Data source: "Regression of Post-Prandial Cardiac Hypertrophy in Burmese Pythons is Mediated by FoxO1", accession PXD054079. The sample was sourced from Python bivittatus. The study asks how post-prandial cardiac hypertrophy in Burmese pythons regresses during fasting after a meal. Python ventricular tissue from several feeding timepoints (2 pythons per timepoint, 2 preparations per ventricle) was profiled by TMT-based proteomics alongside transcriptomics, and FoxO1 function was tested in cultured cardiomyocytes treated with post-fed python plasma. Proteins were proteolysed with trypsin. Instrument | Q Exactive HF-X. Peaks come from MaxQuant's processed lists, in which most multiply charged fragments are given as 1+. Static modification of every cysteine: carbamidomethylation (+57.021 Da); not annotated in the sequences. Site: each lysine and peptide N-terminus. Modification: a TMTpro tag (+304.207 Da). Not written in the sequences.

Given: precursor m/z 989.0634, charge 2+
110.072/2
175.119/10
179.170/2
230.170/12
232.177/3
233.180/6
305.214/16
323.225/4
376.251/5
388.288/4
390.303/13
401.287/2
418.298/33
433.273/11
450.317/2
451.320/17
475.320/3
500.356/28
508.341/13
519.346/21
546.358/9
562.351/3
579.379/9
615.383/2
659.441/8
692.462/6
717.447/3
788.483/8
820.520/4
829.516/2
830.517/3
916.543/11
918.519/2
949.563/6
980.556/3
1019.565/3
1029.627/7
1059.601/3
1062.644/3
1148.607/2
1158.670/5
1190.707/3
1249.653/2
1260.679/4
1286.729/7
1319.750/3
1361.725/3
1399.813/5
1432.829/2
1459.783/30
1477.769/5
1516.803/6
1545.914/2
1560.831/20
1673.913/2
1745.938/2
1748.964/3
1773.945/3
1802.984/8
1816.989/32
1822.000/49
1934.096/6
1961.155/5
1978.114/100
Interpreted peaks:
175.119: y1
305.214: cleaved tag
390.303: a1
401.287: y3
418.298: b1
500.356: y4
519.346: b2
615.383: y5
717.447: b4
829.516: y7
918.519: b6
980.556: parent-NH3^2
1019.565: b7
1059.601: y9
1148.607: b8
1249.653: b9
1260.679: y11
1361.725: y12
1477.769: b11
Interpretation: ITPTSNTETLDVLLR - 99%
Modified residues: only the fixed ones
Monoisotopic mass: 1976.1115 Da
Matched intensity: 26%
Bond coverage: 12 of 14
Organism: Python bivittatus
Measured neutral mass: 1976.112 Da